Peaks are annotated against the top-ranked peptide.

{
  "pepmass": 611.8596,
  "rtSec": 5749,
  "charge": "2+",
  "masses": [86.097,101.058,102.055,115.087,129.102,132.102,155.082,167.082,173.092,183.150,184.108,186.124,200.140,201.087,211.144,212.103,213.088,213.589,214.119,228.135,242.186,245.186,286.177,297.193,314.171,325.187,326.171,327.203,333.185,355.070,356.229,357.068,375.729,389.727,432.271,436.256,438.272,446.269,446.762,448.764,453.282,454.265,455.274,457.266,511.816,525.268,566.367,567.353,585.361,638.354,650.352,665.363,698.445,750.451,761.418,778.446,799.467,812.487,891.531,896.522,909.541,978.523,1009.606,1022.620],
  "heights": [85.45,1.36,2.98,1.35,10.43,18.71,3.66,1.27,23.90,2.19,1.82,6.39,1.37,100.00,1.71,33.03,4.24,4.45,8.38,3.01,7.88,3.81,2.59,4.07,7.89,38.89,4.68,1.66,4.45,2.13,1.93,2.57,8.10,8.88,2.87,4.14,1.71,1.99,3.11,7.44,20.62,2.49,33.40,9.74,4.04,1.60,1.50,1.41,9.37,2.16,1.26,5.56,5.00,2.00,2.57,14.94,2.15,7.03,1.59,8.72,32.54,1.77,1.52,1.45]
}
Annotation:
86.097  L/I immonium
102.055  E immonium
132.102  y1
173.092  a2
183.150  int. IP-28
184.108  int. PN-28
200.140  int. NI-28
201.087  b2
211.144  int. IP
212.103  int. PN
213.088  int. PD
228.135  int. NI
242.186  int. IK
245.186  y2
286.177  a3
314.171  b3
325.187  int. IPN
326.171  int. PDI
356.229  int. NIK
438.272  int. IPNI
446.269  y8-18^2
446.762  y8-17^2
453.282  int. PNIK
454.265  int. IKPD
455.274  y8^2
457.266  y4
511.816  y9^2
525.268  b5
567.353  y5-18
585.361  y5
638.354  b6
665.363  int. PNIKPD
698.445  y6
812.487  y7
891.531  y8-18
909.541  y8
978.523  b9
1022.620  y9
Peptide candidates:
1. AEIPNIKPDIL (prob. 0.99)
Mods: none
Precursor error: +6.3 ppm
Cleavages seen: 8 of 10
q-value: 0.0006
Protein: Cleavage and polyadenylation specificity factor subunit 3 (CPSF3, Q9UKF6)
Protein's organism: Homo sapiens
Stretches of unproven order: A1-E2, P8-D9

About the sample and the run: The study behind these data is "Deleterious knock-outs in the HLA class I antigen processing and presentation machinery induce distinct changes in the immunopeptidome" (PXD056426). Sample source (organism): Homo sapiens. Sample conditions: strain: HAP1; material: cultured cells; extract: HLA class I immunopeptides (W6/32 immunoprecipitation). Digestion protocol: none (no protease). Acquired on Q Exactive HF with HCD.